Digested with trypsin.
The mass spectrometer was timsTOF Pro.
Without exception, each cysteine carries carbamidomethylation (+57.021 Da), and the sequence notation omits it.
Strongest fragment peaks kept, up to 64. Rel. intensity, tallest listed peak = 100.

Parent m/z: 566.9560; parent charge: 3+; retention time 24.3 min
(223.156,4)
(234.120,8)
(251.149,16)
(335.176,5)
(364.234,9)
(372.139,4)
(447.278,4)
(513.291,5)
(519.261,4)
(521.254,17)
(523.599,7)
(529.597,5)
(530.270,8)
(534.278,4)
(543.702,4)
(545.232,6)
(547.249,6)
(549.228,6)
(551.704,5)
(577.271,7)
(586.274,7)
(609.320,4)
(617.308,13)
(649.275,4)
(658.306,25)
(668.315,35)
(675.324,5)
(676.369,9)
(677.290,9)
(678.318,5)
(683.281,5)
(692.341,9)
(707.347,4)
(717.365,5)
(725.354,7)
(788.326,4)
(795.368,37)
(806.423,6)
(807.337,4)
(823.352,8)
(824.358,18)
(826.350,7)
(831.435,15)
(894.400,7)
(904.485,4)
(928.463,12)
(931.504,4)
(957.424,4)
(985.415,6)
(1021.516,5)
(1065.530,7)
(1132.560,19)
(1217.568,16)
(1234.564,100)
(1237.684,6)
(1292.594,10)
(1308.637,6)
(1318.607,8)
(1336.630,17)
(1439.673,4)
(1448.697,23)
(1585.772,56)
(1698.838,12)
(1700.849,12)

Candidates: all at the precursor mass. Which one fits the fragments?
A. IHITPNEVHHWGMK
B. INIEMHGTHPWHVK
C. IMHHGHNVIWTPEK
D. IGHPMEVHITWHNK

Result: A, IHITPNEVHHWGMK.

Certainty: 99%
Ion assignments:
a2+: 223.156
b2+: 251.149
y3+: 335.176
b3+: 364.234
b4-H2O+: 447.278
y4+: 521.254
internal-PNEVH: 577.271
y5+: 658.306
y11++: 668.315
b6+: 676.369
y6+: 795.368
b8+: 904.485
y10-NH3+: 1217.568
y10+: 1234.564
y11-NH3+: 1318.607
y12+: 1448.697
y13+: 1585.772
parent+: 1698.838